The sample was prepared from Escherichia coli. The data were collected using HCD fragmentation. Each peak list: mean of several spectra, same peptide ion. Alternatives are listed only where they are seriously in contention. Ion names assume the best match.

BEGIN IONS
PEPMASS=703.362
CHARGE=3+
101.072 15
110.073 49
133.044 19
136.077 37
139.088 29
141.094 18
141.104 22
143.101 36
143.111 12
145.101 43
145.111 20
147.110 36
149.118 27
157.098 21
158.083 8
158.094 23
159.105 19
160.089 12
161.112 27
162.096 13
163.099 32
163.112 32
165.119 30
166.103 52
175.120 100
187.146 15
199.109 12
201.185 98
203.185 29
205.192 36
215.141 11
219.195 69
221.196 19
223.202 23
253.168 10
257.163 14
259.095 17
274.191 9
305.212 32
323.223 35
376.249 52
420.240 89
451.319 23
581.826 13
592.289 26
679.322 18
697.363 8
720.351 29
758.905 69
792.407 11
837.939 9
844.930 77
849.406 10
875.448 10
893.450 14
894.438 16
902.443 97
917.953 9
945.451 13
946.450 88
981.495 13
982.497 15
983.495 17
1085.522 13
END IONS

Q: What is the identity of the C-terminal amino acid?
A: Arginine [R].

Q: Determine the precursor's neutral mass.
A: (m/z − 1.00728) × 3 = 2107.064 Da.

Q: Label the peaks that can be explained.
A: y1 +R 175.120, y2 +V 274.191, y7 720.351, y8 +E 849.406, y9 +P 946.450, y14++ 758.905, y16++ +GD 844.930, b1 +[+304.2054]-N[+0.9840] 420.240, b3 +GD 592.289, b4 +S 679.322, b5 +L 792.407, b6 +T 893.450, b8++ +LR 581.826, b14++ 837.939, b15++ +C[+57.0215] 917.953, y1-NH3 158.094, y2-NH3 257.163, y10-NH3 1085.522, b6-H2O 875.448, precursor-H2O+++ 697.363, Imm-C(cam) 133.044, whole tag 305.212, b6 isotope 894.438

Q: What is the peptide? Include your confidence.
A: [+304.2054]-N[+0.9840]GDSLTLRPEGTAGC[+57.0215]VR, secure

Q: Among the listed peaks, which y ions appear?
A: y1, y2, y7, y8, y9, y14 and y16.

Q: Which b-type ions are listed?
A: b1, b3, b4, b5, b6, b8, b14 and b15.